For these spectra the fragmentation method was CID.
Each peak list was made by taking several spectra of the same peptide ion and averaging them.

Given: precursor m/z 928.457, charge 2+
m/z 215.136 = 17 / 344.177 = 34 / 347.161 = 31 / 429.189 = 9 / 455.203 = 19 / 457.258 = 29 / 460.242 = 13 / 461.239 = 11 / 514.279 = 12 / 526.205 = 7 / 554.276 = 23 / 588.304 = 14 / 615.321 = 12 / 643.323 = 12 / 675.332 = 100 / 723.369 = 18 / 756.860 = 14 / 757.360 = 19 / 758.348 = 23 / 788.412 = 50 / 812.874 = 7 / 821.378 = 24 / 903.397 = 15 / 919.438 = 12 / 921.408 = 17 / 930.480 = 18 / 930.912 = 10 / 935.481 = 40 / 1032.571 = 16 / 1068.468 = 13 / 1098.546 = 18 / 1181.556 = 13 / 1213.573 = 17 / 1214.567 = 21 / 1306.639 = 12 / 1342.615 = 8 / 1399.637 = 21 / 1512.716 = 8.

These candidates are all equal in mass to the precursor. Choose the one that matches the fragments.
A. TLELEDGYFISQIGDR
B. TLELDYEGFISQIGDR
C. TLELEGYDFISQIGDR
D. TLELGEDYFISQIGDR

TLELGEDYFISQIGDR, option D. Matches among the b and y ions: 18 for A, 16 for B, 18 for C and 22 for D.

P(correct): 99%
Labelled peaks: 347.161 y3, 460.242 y4, 588.304 y5, 675.332 y6, 788.412 y7, 935.481 y8, 1098.546 y9, 1213.573 y10, 1342.615 y11, 1399.637 y12, 1512.716 y13, 756.860 y13²⁺, 821.378 y14²⁺, 215.136 b2, 344.177 b3, 457.258 b4, 514.279 b5, 643.323 b6, 758.348 b7, 921.408 b8, 1068.468 b9, 1181.556 b10, 812.874 y14-NH3²⁺, 903.397 b8-H2O, 615.321 a6, 919.438 p-H2O²⁺, 429.189 internal ELGE, 757.360 y13²⁺ 13C, 1214.567 y10 13C